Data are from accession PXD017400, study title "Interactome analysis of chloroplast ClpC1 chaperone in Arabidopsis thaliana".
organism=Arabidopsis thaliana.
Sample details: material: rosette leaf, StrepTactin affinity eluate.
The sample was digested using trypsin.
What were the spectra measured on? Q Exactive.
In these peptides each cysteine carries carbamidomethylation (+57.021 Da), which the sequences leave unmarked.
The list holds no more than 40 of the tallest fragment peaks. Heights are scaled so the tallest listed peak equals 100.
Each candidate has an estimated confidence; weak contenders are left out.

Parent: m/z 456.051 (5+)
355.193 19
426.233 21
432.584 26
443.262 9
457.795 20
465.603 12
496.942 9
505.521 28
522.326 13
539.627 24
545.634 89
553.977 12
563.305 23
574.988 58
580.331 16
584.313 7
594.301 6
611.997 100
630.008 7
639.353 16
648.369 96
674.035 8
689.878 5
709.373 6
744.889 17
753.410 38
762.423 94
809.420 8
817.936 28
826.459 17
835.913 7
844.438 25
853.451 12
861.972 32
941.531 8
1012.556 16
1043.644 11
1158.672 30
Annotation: y(7)^2 (457.795), y(8) +E (1043.644), y(8)^2 (522.326), y(9) +D (1158.672), y(10)^2 +H (648.369), y(10)^3 (432.584), y(11)^3 +V (465.603), y(12)^2 +E (762.423), y(13)^2 +Q (826.459), y(14)^2 +A (861.972), y(14)^3 (574.988), b(4) (355.193), b(5) +A (426.233), y(10)-18^2 (639.353), y(12)-18^2 (753.410), y(13)-17^2 (817.936), y(14)-17^2 (853.451)
Top candidate: VASPAQAQEVHDELRKWLAK
Conf.: 99%
Formula: C101H162N30O30
Calculated monoisotopic mass: 2275.2073 Da
Bond coverage: 10 of 19
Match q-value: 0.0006
Taxon: Arabidopsis thaliana
Neutral mass: 2275.219 Da